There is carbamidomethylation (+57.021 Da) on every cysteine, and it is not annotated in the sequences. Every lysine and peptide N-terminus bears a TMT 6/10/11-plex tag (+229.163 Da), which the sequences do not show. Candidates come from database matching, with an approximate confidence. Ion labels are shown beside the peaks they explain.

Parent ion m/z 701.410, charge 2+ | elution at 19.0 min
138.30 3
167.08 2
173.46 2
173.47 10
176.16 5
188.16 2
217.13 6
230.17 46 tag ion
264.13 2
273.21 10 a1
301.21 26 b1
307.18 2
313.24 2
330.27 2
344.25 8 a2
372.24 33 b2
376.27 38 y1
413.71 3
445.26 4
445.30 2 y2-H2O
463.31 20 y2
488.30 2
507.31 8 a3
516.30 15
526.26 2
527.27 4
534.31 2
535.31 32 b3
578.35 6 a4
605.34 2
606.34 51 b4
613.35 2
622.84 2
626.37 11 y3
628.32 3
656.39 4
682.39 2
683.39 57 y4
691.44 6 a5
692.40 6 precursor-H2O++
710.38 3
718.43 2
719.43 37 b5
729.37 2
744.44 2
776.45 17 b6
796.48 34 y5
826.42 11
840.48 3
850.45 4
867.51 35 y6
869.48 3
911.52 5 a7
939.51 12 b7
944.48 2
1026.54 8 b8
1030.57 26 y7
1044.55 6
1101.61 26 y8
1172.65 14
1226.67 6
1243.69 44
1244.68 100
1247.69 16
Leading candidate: AAYAIGYSK
How sure: confident
Intensity explained: 65%; Bond coverage: 8 of 8; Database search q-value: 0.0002; Source protein: Glutathione S-transferase-like protein (CTHT_0066360, G0SGH6); Protein positions: 106-114; Organism: Chaetomium thermophilum; Neutral mass: 1400.805 Da; Order not fixed by the main ion series: none

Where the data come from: The biological source of the sample is Thermochaetoides thermophila. Conditions of this sample: strain: CGMCC 3.17990; material: mycelium; medium: CCM medium; time: 3 days growth; temperature: 30, 50 and 55 °C mixed in one TMT set; fraction: 3. Protease: trypsin. Measured on Q Exactive Plus (HCD).